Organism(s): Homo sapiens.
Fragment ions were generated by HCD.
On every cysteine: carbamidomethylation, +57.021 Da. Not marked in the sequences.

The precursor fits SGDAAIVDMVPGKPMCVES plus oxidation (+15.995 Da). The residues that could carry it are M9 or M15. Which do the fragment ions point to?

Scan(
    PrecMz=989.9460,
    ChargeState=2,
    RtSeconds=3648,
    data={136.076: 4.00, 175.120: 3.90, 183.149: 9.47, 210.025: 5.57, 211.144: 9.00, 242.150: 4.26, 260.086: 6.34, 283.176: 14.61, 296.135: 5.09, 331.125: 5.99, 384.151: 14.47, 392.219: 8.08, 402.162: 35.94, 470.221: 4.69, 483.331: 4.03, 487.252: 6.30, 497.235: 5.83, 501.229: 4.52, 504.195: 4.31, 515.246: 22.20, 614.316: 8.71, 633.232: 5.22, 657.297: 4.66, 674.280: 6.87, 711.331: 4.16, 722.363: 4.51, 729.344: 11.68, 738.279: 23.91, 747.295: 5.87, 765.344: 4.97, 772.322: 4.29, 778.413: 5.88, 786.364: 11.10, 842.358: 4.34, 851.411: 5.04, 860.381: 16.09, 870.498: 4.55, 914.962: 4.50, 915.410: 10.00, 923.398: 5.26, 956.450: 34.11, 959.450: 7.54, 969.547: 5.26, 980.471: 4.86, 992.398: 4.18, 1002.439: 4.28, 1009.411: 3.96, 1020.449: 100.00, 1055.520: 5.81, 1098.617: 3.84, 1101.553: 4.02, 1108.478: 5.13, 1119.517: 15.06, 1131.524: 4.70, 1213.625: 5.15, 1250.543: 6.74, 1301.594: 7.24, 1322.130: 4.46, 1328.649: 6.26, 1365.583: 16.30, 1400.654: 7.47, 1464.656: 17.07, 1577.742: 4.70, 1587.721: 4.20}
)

The assignment to M15 agrees with y_6 at 738.279, b_9 at 860.381 and y_9 at 1020.449, while the assignment to M9 does not. The modification is assigned to M15: SGDAAIVDMVPGKPM[+15.9949]CVES.

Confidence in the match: high
Peak assignments: [(738.28, "y_6"), (923.40, "y_8"), (1020.45, "y_9"), (1119.52, "y_10"), (1365.58, "y_12"), (1464.66, "y_13"), (1577.74, "y_14"), (260.09, "b_3"), (331.13, "b_4"), (402.16, "b_5"), (515.25, "b_6"), (614.32, "b_7"), (729.34, "b_8"), (860.38, "b_9"), (959.45, "b_10"), (674.28, "y_6-CH4SO"), (956.45, "y_9-CH4SO"), (1002.44, "y_9-H2O"), (1055.52, "y_10-CH4SO"), (1301.59, "y_12-CH4SO"), (1400.65, "y_13-CH4SO"), (851.41, "y_16-H2O 2+"), (384.15, "b_5-H2O"), (497.24, "b_6-H2O"), (711.33, "b_8-H2O"), (487.25, "a_6"), (283.18, "PGK internal"), (504.20, "PM[+15.9949]CV internal")]